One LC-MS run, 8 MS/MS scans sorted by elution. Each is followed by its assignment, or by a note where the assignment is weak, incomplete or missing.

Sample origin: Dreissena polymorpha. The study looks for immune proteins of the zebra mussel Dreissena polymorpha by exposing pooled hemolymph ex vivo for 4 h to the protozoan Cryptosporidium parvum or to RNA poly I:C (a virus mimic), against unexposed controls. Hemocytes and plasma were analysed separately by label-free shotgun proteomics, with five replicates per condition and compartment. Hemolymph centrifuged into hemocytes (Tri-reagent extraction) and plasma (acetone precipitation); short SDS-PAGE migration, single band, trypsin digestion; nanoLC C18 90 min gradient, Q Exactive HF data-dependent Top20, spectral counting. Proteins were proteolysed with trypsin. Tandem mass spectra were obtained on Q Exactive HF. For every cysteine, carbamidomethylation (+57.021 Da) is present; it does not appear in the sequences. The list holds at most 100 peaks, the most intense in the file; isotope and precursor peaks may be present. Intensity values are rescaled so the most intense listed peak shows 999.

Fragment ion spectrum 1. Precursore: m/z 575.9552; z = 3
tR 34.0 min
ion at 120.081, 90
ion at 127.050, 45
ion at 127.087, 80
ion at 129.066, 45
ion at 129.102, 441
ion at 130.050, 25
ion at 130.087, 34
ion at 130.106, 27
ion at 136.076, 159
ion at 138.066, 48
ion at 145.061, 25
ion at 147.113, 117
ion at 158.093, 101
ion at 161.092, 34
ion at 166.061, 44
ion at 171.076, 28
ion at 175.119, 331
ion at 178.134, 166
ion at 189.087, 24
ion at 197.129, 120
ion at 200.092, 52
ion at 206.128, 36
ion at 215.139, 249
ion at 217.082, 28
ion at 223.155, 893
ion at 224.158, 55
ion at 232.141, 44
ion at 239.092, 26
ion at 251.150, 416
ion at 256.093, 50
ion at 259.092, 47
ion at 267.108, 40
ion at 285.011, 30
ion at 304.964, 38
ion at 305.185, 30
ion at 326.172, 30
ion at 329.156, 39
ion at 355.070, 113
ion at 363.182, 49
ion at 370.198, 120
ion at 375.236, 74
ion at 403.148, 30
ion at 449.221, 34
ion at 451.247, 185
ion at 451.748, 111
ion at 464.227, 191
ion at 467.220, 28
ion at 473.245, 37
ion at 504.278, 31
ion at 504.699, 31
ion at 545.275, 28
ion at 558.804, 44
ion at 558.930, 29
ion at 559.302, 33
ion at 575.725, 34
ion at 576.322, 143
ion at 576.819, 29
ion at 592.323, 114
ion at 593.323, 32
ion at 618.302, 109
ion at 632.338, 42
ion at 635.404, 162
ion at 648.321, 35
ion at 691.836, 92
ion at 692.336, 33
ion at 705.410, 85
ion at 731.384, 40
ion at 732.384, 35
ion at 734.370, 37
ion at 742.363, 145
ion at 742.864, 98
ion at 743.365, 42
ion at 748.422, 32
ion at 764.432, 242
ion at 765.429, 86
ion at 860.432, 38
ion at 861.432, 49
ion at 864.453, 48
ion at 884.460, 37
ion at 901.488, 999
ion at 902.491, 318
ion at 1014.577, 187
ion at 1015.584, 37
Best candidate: EITSYRDTQQELSR (probable)
Peak assignments:
| m/z | ion |
|---|---|
| 136.076 | Imm-Y |
| 158.093 | y1-NH3 |
| 175.119 | y1 |
| 215.139 | a2 |
| 326.172 | b3-H2O |
| 375.236 | y3 |
| 504.278 | y4 |
| 632.338 | y5 |
| 648.321 | y10^2 |
| 691.836 | y11^2 |
| 692.336 | y11^2 isotope |
| 742.363 | y12^2 |
| 742.864 | y12^2 isotope |
| 743.365 | y12^2 2nd isotope |

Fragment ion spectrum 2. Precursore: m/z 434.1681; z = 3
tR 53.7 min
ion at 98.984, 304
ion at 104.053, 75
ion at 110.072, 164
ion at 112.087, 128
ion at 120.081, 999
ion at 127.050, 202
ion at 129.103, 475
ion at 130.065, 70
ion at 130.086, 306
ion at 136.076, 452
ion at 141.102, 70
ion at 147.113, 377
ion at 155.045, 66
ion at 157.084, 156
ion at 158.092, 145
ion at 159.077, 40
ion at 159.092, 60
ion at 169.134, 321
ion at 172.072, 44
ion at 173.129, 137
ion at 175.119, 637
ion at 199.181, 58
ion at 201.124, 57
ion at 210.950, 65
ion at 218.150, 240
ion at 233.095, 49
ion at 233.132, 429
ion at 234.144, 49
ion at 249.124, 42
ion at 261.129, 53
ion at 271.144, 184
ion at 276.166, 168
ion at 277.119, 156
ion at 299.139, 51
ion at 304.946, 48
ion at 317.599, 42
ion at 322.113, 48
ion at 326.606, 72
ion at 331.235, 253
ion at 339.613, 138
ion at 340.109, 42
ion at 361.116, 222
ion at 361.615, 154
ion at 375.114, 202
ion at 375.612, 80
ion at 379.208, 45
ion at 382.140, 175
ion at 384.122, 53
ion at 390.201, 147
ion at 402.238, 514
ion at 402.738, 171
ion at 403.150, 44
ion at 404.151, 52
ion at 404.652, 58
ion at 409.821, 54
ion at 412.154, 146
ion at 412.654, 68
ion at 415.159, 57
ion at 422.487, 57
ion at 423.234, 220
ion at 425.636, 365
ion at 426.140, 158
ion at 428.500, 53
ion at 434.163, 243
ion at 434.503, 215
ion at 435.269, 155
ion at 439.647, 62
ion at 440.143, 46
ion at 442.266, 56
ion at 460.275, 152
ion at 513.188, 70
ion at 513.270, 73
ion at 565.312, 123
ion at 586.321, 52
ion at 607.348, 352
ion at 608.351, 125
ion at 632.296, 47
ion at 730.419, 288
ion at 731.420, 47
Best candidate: no confident match

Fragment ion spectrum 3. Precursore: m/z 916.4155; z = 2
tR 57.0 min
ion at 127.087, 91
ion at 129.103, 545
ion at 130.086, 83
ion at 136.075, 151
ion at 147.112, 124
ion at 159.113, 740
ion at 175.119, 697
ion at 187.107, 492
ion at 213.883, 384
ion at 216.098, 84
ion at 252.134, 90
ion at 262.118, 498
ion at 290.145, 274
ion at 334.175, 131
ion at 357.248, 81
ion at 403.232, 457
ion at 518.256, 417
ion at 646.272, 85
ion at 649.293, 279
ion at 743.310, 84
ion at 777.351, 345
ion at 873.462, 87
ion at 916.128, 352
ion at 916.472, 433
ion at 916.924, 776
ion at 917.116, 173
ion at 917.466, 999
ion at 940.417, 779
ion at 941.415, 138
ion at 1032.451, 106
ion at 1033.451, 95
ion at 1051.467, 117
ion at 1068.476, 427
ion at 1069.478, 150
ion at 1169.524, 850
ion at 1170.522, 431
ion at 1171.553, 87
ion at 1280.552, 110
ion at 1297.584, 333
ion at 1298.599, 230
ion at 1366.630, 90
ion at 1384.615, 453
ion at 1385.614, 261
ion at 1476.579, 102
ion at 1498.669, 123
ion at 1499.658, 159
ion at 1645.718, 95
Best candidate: no peptide assigned

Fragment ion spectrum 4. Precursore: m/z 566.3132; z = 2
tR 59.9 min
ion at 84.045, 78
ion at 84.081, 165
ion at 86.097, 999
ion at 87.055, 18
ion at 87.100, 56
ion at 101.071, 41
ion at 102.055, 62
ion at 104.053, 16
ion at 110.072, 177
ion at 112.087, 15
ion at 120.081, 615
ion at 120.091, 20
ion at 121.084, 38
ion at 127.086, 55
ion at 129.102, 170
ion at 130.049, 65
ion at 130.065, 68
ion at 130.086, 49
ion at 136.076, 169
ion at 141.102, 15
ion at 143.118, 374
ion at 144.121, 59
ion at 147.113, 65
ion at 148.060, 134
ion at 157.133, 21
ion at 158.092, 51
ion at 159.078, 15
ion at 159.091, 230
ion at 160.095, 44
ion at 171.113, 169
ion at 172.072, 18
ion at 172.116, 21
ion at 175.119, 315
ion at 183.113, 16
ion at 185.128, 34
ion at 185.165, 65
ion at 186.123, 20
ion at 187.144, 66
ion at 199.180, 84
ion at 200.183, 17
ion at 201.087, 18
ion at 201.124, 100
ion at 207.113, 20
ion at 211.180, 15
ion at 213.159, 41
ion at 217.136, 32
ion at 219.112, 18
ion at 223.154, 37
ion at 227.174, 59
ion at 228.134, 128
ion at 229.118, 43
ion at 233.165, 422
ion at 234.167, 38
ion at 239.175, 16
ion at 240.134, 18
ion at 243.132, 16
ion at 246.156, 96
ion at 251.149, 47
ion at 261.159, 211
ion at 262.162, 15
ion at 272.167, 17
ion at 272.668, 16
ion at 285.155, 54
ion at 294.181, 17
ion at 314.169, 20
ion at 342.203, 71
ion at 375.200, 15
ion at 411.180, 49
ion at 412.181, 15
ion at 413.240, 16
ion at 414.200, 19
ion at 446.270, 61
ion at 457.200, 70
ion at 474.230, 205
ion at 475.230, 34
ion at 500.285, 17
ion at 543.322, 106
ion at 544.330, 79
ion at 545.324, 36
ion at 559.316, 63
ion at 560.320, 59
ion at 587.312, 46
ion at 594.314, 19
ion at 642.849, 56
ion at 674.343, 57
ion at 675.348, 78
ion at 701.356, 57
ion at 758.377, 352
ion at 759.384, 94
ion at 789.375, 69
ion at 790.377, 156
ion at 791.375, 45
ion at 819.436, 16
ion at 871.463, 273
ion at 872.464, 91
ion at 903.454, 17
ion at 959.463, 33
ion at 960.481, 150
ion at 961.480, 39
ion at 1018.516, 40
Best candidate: LFIGNLPSDR (confident)
Peak assignments:
| m/z | ion |
|---|---|
| 86.097 | Imm-L/I |
| 87.055 | Imm-N |
| 87.100 | Imm-L/I isotope |
| 112.087 | Imm-R-NH3 |
| 120.081 | Imm-F |
| 121.084 | Imm-F isotope |
| 143.118 | internal-IG-CO |
| 144.121 | internal-IG-CO isotope |
| 158.092 | y1-NH3 |
| 171.113 | internal-IG |
| 172.072 | internal-GN |
| 172.116 | internal-IG isotope |
| 175.119 | y1 |
| 228.134 | internal-NL |
| 233.165 | a2 |
| 234.167 | a2 isotope |
| 261.159 | b2 |
| 262.162 | b2 isotope |
| 285.155 | y5-H2O^2 |
| 457.200 | y4-NH3 |
| 474.230 | y4 |
| 475.230 | y4 isotope |
| 587.312 | y5 |
| 701.356 | y6 |
| 758.377 | y7 |
| 759.384 | y7 isotope |
| 871.463 | y8 |
| 872.464 | y8 isotope |
| 1018.516 | y9 |

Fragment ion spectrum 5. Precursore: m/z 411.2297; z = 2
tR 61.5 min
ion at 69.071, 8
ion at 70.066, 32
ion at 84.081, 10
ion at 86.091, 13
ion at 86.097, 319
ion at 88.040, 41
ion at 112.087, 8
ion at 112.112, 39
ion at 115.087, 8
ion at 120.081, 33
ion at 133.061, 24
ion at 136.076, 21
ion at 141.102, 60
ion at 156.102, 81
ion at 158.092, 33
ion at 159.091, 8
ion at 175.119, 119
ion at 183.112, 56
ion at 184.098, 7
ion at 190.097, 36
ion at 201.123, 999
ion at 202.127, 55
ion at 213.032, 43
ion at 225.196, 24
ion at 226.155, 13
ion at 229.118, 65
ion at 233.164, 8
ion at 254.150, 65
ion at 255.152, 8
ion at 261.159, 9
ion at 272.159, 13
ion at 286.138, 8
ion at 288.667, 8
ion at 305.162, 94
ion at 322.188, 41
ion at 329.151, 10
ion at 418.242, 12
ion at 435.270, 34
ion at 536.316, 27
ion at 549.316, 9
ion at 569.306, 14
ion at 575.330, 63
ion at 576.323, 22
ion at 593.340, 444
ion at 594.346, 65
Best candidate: unassigned

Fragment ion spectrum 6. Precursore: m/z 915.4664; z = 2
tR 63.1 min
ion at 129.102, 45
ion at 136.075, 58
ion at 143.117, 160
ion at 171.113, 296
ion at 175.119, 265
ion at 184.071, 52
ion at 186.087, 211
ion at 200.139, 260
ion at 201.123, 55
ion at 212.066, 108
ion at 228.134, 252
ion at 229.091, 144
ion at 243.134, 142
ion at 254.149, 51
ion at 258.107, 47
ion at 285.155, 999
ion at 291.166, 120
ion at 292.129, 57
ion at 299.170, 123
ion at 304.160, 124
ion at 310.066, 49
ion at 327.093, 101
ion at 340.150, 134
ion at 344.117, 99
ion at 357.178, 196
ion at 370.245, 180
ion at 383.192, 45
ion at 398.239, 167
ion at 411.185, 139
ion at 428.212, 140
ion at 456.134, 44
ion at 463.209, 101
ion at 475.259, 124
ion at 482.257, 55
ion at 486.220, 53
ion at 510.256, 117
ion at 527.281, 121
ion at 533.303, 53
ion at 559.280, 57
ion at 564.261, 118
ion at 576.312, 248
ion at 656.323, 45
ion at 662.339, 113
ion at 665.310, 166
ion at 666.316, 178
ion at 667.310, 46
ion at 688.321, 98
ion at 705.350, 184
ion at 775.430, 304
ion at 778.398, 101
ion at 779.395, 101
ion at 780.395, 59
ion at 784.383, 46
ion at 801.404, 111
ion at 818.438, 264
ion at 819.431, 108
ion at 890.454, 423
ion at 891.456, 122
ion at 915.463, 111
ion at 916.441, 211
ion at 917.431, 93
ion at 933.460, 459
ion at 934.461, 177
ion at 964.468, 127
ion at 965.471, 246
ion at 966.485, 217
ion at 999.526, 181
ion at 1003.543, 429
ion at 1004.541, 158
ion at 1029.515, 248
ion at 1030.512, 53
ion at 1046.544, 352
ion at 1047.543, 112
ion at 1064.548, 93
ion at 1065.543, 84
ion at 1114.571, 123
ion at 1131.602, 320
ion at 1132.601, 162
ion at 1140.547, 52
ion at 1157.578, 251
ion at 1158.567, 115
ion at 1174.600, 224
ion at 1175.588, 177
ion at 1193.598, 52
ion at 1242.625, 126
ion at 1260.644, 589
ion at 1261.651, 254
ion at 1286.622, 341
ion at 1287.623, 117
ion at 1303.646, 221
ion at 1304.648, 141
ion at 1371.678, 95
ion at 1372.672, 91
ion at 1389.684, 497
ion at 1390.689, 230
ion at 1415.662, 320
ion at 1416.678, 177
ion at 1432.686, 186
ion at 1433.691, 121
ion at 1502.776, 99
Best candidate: unidentified

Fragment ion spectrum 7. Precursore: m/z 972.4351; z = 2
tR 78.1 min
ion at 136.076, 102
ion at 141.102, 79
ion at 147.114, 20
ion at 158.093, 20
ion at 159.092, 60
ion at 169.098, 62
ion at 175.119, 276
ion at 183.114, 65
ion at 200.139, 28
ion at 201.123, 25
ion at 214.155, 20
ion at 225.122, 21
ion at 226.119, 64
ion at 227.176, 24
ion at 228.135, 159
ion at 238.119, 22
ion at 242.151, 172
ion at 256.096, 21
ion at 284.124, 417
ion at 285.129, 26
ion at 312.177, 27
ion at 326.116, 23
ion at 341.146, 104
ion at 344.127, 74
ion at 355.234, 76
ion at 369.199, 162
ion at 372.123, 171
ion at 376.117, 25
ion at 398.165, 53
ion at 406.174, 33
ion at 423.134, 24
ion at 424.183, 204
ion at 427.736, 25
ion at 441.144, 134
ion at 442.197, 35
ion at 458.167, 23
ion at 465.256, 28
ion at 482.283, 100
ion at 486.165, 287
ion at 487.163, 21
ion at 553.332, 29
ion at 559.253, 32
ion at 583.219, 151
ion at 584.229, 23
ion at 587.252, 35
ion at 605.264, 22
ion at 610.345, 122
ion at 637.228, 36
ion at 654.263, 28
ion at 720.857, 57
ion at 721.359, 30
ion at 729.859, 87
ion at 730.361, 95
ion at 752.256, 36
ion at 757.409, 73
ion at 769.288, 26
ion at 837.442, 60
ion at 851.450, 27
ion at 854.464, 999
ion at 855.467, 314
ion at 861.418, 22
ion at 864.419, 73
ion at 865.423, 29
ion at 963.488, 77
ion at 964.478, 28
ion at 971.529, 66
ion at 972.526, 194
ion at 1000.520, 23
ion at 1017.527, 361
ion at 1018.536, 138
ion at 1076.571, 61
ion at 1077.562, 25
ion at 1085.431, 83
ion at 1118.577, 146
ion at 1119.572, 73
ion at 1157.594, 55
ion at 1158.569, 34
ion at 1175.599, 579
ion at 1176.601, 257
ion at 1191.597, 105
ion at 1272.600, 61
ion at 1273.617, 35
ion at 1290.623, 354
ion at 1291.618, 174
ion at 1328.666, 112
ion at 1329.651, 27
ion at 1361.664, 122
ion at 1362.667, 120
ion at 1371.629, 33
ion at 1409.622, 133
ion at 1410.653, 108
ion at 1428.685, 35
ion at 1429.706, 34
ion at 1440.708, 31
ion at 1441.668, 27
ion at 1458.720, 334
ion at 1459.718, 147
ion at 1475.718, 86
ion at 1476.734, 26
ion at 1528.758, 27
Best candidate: unidentified

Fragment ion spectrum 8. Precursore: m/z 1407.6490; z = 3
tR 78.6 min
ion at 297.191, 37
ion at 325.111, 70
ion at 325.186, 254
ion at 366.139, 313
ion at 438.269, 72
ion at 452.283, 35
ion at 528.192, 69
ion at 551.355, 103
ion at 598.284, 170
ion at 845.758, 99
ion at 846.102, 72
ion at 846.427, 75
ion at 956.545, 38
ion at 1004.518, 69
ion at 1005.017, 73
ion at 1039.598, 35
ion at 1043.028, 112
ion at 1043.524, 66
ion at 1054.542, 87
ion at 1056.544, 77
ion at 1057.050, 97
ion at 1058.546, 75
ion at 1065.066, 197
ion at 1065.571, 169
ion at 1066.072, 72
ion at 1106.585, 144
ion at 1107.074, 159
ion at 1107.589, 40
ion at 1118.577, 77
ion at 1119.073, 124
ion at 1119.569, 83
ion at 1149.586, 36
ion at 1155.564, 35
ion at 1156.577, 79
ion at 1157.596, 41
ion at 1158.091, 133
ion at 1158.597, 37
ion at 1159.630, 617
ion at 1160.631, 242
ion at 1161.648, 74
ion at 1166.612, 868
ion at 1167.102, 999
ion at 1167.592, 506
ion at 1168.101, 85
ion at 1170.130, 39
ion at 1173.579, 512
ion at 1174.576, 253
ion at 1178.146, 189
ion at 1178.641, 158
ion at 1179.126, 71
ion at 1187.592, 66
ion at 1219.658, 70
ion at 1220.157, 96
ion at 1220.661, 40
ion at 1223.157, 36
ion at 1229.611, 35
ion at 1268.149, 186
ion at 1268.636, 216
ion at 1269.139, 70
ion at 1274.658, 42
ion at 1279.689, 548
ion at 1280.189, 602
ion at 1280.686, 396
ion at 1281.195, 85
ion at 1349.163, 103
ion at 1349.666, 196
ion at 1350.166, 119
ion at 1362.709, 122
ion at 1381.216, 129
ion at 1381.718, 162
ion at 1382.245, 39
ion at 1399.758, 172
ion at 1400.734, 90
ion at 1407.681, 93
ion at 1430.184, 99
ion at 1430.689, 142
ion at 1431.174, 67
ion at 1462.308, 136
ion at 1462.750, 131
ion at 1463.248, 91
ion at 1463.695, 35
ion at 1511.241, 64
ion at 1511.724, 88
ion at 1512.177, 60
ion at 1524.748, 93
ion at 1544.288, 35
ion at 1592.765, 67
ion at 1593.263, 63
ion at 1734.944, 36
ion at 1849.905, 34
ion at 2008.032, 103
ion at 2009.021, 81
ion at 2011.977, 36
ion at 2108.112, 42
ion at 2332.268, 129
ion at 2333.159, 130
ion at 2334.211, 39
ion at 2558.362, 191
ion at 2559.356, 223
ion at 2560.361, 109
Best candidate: none found